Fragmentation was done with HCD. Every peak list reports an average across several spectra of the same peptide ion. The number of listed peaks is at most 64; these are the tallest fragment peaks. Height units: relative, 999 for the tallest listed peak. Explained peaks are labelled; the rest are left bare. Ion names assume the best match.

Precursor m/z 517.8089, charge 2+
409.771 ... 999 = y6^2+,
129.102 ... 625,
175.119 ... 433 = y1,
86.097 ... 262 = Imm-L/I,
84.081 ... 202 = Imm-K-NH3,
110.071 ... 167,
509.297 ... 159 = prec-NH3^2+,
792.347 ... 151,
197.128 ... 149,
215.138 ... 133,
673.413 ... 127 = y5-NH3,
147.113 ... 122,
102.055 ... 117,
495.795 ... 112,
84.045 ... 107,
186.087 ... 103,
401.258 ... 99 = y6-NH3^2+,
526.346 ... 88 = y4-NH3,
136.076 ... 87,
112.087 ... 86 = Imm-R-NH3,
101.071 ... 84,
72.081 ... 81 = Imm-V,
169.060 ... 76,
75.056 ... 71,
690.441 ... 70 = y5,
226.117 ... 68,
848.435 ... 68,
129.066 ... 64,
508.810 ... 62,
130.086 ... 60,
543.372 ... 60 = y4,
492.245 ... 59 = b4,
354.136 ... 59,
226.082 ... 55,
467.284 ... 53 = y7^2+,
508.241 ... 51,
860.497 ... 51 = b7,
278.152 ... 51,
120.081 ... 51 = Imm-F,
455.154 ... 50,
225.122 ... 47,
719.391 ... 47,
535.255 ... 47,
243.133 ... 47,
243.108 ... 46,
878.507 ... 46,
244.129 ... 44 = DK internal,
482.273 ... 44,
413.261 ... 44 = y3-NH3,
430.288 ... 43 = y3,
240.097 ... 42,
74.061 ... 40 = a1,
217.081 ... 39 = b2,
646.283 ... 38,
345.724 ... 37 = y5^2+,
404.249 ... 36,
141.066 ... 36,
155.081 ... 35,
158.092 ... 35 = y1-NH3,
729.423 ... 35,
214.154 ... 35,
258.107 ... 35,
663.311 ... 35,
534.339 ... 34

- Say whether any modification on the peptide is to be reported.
  No, there is none to report.

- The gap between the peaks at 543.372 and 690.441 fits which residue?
  The gap equals 147.069 and corresponds to phenylalanine (F), which has a residue mass of 147.068.

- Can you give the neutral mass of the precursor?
  From (m/z − 1.00728) × 2 we get 1033.603 Da.

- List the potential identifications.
  TDKFIVRR
Match probability: 99%
Also possible: none close

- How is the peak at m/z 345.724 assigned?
  The annotation at m/z 345.724 is y5^2+, which stands for the last 5 residues (FIVRR), charge 2+.

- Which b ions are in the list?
  b2, b4 and b7.

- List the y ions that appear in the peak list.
  y1, y3, y4, y5, y6 and y7.

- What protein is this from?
  Large ribosomal subunit protein uL2 (rplB, P60422), residues 263 to 270.